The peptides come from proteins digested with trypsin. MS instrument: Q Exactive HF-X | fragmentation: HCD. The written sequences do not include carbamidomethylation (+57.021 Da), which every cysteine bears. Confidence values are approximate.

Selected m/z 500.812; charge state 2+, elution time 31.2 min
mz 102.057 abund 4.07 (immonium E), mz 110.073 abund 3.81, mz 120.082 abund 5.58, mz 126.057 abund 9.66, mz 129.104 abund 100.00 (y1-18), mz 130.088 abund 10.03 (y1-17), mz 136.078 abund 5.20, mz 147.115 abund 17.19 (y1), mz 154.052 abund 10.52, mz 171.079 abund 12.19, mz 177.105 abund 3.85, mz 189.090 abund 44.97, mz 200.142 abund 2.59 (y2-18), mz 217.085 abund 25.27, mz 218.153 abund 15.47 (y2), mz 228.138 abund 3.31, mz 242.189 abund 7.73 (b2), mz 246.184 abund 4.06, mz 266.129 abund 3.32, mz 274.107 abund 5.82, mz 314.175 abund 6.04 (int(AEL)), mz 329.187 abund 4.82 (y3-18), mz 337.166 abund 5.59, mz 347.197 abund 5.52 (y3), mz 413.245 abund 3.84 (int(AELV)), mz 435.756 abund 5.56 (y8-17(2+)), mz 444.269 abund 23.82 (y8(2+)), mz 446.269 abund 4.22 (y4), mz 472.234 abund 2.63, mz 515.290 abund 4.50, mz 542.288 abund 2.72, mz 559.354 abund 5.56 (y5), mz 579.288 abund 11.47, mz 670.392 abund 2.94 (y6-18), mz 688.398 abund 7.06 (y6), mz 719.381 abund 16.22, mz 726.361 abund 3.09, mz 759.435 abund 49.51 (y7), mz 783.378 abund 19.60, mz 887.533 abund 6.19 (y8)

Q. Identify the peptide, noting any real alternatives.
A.
1. IKAELVEAK - near certain

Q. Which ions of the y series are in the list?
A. y1, y2, y3, y4, y5, y6, y7 and y8.

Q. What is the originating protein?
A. Trigger factor (tig, A0AAW9JRS1, Carnobacterium maltaromaticum), residues 271 to 279.